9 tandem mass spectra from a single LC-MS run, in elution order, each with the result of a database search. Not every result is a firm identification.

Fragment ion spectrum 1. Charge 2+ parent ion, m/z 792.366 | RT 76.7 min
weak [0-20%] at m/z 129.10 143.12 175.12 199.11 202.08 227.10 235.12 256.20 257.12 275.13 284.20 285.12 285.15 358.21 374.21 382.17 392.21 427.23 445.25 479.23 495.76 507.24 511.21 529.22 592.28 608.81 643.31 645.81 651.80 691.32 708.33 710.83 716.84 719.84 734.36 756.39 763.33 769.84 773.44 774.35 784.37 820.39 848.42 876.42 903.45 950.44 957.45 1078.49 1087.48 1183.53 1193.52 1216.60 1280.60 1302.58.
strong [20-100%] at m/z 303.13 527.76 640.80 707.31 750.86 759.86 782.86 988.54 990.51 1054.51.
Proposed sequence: SGGTPEPHLGM[Oxidation]EQAR selected as M+1 [very strong]
Backbone bonds with an ion: 10 of 14
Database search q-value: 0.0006
Fragment ions: 175.12 y1; 374.21 y3; 707.31 y6; 820.39 y7; 957.45 y8; 479.23 y8^2; 1054.51 y9; 527.76 y9^2; 592.28 y10^2; 1280.60 y11; 640.80 y11^2; 691.32 y12^2; 719.84 y13^2; 202.08 b3; 303.13 b4; 529.22 b6; 763.33 b8; 382.17 b8^2; 876.42 b9; 643.31 y6-CH4SO; 756.39 y7-CH4SO; 990.51 y9-CH4SO; 495.76 y9-CH4SO^2; 1216.60 y11-CH4SO; 608.81 y11-CH4SO^2; 710.83 y13-H2O^2; 285.12 b4-H2O; 511.21 b6-H2O; 275.13 a4; 848.42 a9; 759.86 precursor-CH4SO^2; 782.86 precursor-H2O^2; 199.11 internal TP; 227.10 internal PE; 235.12 internal PH

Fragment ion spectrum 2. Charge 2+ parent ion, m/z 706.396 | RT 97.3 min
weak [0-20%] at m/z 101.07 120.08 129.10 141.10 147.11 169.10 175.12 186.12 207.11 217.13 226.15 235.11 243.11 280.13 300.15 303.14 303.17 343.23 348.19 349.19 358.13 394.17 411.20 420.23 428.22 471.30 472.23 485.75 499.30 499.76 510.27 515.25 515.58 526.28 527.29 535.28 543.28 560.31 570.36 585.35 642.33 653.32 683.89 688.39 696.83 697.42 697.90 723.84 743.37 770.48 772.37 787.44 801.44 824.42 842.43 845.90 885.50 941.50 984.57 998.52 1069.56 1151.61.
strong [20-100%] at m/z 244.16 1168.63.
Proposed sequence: GGQK[Carbamidomethyl]VDTVVGAVPK [strong]
Backbone bonds with an ion: 11 of 13
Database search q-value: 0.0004
Fragment ions: 147.11 y1; 244.16 y2; 343.23 y3; 570.36 y6; 770.48 y8; 885.50 y9; 984.57 y10; 585.35 y11^2; 243.11 b3; 428.22 b4; 527.29 b5; 743.37 b7; 842.43 b8; 941.50 b9; 998.52 b10; 499.76 b10^2; 1069.56 b11; 535.28 b11^2; 1168.63 b12; 129.10 y1-H2O; 226.15 y2-H2O; 411.20 b4-NH3; 510.27 b5-NH3; 824.42 b8-H2O; 526.28 b11-H2O^2; 1151.61 b12-NH3; 499.30 a5; 101.07 immonium Q

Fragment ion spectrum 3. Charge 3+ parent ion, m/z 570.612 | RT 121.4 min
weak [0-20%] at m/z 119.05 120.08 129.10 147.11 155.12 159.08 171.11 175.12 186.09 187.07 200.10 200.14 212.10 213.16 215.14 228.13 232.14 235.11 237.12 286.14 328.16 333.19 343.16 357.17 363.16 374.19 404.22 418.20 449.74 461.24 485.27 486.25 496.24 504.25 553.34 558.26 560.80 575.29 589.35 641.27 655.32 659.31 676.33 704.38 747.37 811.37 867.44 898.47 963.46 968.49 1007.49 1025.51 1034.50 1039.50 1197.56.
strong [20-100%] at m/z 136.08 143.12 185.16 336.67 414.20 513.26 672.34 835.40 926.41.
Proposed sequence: [Carbamidomethyl]-AVDAVYAQYPNGATGR [weak]; alternatively AVD[Carbamidomethyl]AVYAQYPNGATGR [very weak]
Fragment ions (first sequence): 175.12 y1; 232.14 y2; 333.19 y3; 404.22 y4; 461.24 y5; 575.29 y6; 672.34 y7; 336.67 y7^2; 835.40 y8; 418.20 y8^2; 963.46 y9; 1034.50 y10; 1197.56 y11; 228.13 b2; 343.16 b3; 414.20 b4; 513.26 b5; 676.33 b6; 747.37 b7; 558.26 y6-NH3; 655.32 y7-NH3; 328.16 y7-NH3^2; 200.14 a2; 485.27 a5; 143.12 internal AV-CO; 159.08 internal TG; 171.11 internal AV; 187.07 internal DA; 200.10 internal AQ; 212.10 internal PN; 235.11 internal YA; 286.14 internal VDA; 363.16 internal YAQ; 136.08 immonium Y

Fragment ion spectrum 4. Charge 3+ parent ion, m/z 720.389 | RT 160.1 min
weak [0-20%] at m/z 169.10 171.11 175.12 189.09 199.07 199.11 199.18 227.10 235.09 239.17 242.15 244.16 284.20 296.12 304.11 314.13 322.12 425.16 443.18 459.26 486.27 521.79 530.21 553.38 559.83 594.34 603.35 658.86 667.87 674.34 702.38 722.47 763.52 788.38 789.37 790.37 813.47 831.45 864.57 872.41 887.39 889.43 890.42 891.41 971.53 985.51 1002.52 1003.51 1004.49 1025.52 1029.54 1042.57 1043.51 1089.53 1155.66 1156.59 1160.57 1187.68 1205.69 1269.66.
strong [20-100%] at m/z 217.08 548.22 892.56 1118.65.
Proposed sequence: DPGHLLGAELITVEREPRR selected as M+1 [moderate]
Fragment ions: 175.12 y1; 1042.57 y8; 521.79 y8^2; 1155.66 y9; 658.86 b13^2; 985.51 b10-H2O

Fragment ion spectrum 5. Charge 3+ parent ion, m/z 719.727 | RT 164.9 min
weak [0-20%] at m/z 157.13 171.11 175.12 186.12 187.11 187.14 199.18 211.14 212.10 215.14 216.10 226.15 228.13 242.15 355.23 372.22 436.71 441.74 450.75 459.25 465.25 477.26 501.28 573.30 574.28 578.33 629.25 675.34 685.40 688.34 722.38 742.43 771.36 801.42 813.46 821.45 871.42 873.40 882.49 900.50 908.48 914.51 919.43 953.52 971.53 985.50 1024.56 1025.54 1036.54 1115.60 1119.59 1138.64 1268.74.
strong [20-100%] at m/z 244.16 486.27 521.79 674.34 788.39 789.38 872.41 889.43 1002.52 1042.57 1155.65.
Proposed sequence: AVAIMK[Carbamidomethyl]AASAALITNTNSQPK [weak]; alternatively AVAIM[Carbamidomethyl]KAASAALITNTNSQPK [very weak]
Fragment ions (first sequence): 244.16 y2; 372.22 y3; 459.25 y4; 573.30 y5; 674.34 y6; 788.39 y7; 889.43 y8; 1002.52 y9; 1115.60 y10; 171.11 b2; 242.15 b3; 355.23 b4; 486.27 b5; 813.46 b8; 900.50 b9; 450.75 b9^2; 971.53 b10; 1042.57 b11; 521.79 b11^2; 1155.65 b12; 578.33 b12^2; 1268.74 b13; 685.40 b14^2; 226.15 y2-H2O; 771.36 y7-NH3; 871.42 y8-H2O; 872.41 y8-NH3; 436.71 y8-NH3^2; 882.49 b9-H2O; 441.74 b9-H2O^2; 953.52 b10-H2O; 477.26 b10-H2O^2; 1024.56 b11-H2O; 1025.54 b11-NH3; 187.14 internal IT-CO; 215.14 internal IT; 216.10 internal TN; 501.28 internal AIMK[Carbamidomethyl]

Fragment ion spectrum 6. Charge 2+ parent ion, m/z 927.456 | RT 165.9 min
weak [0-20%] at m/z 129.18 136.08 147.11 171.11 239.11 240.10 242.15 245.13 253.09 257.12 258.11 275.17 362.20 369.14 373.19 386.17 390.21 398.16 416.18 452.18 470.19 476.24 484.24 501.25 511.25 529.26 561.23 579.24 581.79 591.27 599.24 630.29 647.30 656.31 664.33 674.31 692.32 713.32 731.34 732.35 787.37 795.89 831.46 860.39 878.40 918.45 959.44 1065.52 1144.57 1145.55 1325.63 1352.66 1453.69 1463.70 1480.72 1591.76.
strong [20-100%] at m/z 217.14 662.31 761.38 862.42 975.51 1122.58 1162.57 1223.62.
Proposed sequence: MIQQETFLTVADNSGAK selected as M+1 [very strong]
Backbone bonds with an ion: 14 of 16
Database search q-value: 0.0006
Fragment ions: 147.11 y1; 275.17 y3; 362.20 y4; 476.24 y5; 591.27 y6; 662.31 y7; 761.38 y8; 862.42 y9; 975.51 y10; 1122.58 y11; 1223.62 y12; 1352.66 y13; 1480.72 y14; 245.13 b2; 373.19 b3; 501.25 b4; 630.29 b5; 731.34 b6; 878.40 b7; 1463.70 y14-NH3; 732.35 y14-NH3^2; 1591.76 y15-NH3; 795.89 y15-H2O^2; 713.32 b6-H2O; 860.39 b7-H2O; 217.14 a2; 918.45 precursor-NH3^2; 171.11 internal VA; 240.10 internal QE-H2O; 242.15 internal IQ; 257.12 internal QQ; 258.11 internal QE; 386.17 internal QQE

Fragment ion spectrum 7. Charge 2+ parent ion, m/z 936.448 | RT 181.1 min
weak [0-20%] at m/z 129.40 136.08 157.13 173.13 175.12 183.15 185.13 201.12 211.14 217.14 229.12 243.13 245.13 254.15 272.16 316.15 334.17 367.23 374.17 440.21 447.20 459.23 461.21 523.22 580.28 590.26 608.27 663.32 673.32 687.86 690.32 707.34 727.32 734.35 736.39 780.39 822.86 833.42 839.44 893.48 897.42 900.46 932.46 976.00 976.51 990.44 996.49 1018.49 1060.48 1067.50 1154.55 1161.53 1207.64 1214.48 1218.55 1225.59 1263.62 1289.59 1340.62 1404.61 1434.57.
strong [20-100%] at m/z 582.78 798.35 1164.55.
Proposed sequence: MLESFVPPYESTVTDR selected as M+1 [strong]
Backbone bonds with an ion: 6 of 15
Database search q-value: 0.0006
Fragment ions: 175.12 y1; 1067.50 y9; 1164.55 y10; 582.78 y10^2; 1263.62 y11; 245.13 b2; 374.17 b3; 608.27 b5; 707.34 b6; 590.26 b5-H2O; 217.14 a2; 580.28 a5; 316.15 internal VTD; 334.17 internal SFV; 136.08 immonium Y

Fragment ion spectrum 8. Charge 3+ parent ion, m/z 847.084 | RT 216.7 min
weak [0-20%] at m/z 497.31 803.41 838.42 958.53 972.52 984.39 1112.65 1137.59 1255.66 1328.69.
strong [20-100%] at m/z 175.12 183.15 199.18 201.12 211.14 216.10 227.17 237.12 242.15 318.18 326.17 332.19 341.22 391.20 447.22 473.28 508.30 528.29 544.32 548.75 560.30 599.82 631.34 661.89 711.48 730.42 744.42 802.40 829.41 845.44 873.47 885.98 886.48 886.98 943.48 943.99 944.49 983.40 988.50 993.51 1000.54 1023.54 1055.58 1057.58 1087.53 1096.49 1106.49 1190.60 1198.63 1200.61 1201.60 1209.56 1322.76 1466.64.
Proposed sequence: HNEDTSAIDLLQIDAVFM[Oxidation]PVHR selected as M+2 [strong]
Backbone bonds with an ion: 8 of 21
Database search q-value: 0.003
Fragment ions: 175.12 y1; 508.30 y4; 802.40 y6; 1087.53 y9; 1200.61 y10; 983.40 b9; 1096.49 b10; 548.75 b10^2; 1209.56 b11; 1023.54 y9-CH4SO

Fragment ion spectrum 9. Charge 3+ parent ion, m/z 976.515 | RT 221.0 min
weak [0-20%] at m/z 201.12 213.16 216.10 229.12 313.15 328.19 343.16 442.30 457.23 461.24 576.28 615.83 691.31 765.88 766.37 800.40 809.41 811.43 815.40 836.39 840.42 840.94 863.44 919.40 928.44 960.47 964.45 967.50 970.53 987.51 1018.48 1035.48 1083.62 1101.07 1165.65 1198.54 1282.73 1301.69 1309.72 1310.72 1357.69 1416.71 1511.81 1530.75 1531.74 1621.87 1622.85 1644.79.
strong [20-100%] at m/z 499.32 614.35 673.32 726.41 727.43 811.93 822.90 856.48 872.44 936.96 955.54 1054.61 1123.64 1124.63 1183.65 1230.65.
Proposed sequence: VLDELRPFLMADGGN[Deamidated]VEVVELDGPIVK selected as M+2 [weak]
Fragment ions: 213.16 b2; 328.19 b3; 457.23 b4; 726.41 b6; 970.53 b8; 1083.62 b9; 815.40 b15^2; 1622.85 y16-H2O; 811.93 y16-H2O^2

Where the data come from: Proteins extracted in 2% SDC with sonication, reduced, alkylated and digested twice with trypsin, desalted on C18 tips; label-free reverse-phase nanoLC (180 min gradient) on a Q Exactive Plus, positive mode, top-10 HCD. Sample details: organism: Synechococcus; treatment: cyanophage infection. Enzymatic digestion was performed using trypsin. Fragmentation: HCD.